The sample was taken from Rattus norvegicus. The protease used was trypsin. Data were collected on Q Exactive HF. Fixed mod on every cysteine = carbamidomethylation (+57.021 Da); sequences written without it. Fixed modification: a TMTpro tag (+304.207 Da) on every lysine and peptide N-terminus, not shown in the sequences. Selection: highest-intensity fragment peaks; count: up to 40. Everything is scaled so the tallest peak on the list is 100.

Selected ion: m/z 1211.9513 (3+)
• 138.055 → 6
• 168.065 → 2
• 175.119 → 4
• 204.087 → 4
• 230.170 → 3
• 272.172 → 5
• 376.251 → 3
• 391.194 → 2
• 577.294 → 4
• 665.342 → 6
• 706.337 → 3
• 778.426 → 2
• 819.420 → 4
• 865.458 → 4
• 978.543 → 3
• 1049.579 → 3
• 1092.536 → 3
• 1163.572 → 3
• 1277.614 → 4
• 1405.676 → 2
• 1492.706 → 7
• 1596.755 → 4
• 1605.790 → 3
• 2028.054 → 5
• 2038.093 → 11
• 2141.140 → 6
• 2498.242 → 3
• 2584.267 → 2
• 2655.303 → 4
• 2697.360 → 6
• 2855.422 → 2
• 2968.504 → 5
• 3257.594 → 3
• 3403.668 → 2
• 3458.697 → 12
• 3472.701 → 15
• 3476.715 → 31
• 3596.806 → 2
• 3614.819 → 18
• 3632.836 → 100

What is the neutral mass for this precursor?
The calculation (m/z − 1.00728) × 3 returns 3632.832 Da.

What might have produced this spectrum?
ASSDLSIASSEEDKLSQNACILESVSER (0.99)

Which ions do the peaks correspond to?
175.119 y1 +R | 391.194 y3 +SE | 577.294 y5 +SV | 706.337 y6 +E | 819.420 y7 +L | 1092.536 y9 +CI | 1163.572 y10 +A | 1277.614 y11 +N | 1405.676 y12 +Q | 1492.706 y13 +S | 1605.790 y14 +L | 2038.093 y15 +K | 2498.242 y19 | 376.251 b1 +A | 665.342 b4 +SSD | 778.426 b5 +L | 865.458 b6 +S | 978.543 b7 +I | 1049.579 b8 +A | 1596.755 b13

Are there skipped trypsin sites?
The missed-cleavage count is 1, with no cut after K14.

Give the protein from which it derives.
STE20-like serine/threonine-protein kinase (Slk, O08815), residues 339 to 366.

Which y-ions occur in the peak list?
y1, y3, y5, y6, y7, y9, y10, y11, y12, y13, y14, y15 and y19.

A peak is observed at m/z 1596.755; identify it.
What appears at m/z 1596.755 is b13, namely the first 13 residues (ASSDLSIASSEED), charge 1+.